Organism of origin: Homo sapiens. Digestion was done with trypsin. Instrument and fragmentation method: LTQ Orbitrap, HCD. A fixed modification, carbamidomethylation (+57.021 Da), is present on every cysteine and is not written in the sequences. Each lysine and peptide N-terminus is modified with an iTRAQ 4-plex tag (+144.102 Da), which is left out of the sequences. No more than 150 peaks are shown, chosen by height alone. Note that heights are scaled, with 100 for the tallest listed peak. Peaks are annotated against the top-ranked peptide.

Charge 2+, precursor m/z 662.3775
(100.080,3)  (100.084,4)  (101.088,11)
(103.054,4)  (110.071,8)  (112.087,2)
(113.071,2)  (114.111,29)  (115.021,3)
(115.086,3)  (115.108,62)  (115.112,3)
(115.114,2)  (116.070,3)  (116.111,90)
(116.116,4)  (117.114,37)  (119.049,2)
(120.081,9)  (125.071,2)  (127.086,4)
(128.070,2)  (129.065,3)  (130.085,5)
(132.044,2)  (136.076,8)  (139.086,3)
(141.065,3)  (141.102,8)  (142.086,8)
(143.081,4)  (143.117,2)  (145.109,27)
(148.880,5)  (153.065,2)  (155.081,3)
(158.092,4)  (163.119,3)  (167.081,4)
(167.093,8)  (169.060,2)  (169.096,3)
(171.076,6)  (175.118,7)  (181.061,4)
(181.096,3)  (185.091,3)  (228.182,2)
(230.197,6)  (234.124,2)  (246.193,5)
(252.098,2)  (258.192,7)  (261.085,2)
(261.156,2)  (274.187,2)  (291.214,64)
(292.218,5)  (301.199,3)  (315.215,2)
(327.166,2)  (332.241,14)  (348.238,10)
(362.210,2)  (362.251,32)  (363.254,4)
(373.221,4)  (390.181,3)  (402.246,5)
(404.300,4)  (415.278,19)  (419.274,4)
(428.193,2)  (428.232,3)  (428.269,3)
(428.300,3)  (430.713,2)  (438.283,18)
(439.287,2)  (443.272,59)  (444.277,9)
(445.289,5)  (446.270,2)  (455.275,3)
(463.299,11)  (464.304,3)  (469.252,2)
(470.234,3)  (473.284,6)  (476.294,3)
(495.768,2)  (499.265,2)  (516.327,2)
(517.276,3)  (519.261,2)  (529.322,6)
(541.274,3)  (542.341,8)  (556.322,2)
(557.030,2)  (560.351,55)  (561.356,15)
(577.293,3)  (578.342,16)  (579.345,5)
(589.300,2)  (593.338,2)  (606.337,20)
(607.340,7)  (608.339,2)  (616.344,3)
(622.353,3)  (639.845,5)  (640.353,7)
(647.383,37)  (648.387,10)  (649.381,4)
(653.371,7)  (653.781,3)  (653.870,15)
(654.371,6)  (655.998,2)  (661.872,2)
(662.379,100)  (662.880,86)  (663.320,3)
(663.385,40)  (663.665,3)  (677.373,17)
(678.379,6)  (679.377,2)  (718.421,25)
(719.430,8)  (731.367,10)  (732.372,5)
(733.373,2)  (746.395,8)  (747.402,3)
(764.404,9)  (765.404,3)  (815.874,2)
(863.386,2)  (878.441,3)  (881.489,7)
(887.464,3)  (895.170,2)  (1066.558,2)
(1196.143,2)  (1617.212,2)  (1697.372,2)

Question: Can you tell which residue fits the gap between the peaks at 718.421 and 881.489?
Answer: Difference 163.068, in line with tyrosine (Y) (residue mass 163.063).

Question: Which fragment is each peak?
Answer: 291.214 y1, 362.251 y2, 463.299 y3, 560.351 y4, 647.383 y5, 718.421 y6, 881.489 y7, 1066.558 y9, 258.192 b1, 315.215 b2, 443.272 b3, 606.337 b4, 677.373 b5, 764.404 b6, 274.187 y1-NH3, 445.289 y3-H2O, 446.270 y3-NH3, 542.341 y4-H2O, 746.395 b6-H2O, 230.197 a1, 415.278 a3, 578.342 a4, 649.381 a5, 653.371 precursor-H2O(2+), 653.870 precursor-NH3(2+), 662.379 precursor(2+), 167.081 internal SP-H2O, 185.091 internal SP, 136.076 immonium Y, 145.109 whole tag, 114.111 reporter, 115.108 reporter, 115.112 reporter, 115.114 reporter, 116.111 reporter, 116.116 reporter, 117.114 reporter, 292.218 y1 M+1, 363.254 y2 M+1, 444.277 b3 M+1, 464.304 y3 M+1, 561.356 y4 M+1, 579.345 a4 M+1, 607.340 b4 M+1, 608.339 b4 M+2, 648.387 y5 M+1, 654.371 precursor-NH3(2+) M+1, 662.880 precursor(2+) M+1, 663.385 precursor(2+) M+2, 678.379 b5 M+1, 679.377 b5 M+2, 719.430 y6 M+1, 747.402 b6-H2O M+1, 765.404 b6 M+1

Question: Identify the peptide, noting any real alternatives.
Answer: LGQYASPTAK, probability 99%